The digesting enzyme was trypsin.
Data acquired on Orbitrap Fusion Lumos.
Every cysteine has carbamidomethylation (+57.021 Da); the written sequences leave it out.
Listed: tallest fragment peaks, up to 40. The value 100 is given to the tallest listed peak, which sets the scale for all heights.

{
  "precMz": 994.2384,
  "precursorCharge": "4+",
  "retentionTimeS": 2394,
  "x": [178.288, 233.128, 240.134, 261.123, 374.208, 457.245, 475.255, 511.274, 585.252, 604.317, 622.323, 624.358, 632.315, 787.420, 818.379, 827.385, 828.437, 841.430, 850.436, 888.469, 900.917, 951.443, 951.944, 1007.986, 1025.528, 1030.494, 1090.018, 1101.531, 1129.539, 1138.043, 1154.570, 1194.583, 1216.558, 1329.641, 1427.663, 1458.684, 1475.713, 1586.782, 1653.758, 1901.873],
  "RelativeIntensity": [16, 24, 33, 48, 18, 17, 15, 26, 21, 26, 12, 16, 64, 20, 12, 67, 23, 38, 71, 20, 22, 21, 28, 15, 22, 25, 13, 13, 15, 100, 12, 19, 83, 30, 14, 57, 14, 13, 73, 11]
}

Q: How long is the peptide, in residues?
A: A total of 34 residues.

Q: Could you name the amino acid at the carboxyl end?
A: The residue is arginine (R).

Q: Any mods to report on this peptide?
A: No, nothing to report.

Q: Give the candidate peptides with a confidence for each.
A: DRFNVPVSDADIEKLPYITFPEGSEEHTYLHAQR
Match confidence: 99%

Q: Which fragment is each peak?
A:
y_4: 511.27
y_5: 624.36
y_6: 787.42
y_7: 888.47
y_8: 1025.53
y_9: 1154.57
y_12: 1427.66
y_14: 1653.76
y_14²⁺: 827.39
y_15²⁺: 900.92
y_16: 1901.87
y_16²⁺: 951.44
y_17²⁺: 1007.99
y_19²⁺: 1138.04
y_20²⁺: 1194.58
b_5: 632.32
b_7: 828.44
b_9: 1030.49
b_10: 1101.53
b_11: 1216.56
b_12: 1329.64
b_13: 1458.68
b_14: 1586.78
b_15²⁺: 850.44
y_14-H2O²⁺: 818.38
y_19-NH3²⁺: 1129.54
b_15-H2O²⁺: 841.43
a_5: 604.32
int(PY-CO): 233.13
int(PY): 261.12
int(LPY): 374.21
int(PYIT): 475.26
int(PVSDAD): 585.25
int(PYITF): 622.32
y_16²⁺ M+1: 951.94

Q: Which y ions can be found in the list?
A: y4, y5, y6, y7, y8, y9, y12, y14, y15, y16, y17, y19 and y20.

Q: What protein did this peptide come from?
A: Pyruvate dehydrogenase E1 component (aceE, P0AFG9), residues 423 to 456.

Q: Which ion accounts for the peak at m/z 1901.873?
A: The identity of the m/z 1901.873 peak is y_16: the last 16 residues (TFPEGSEEHTYLHAQR), charge 1+.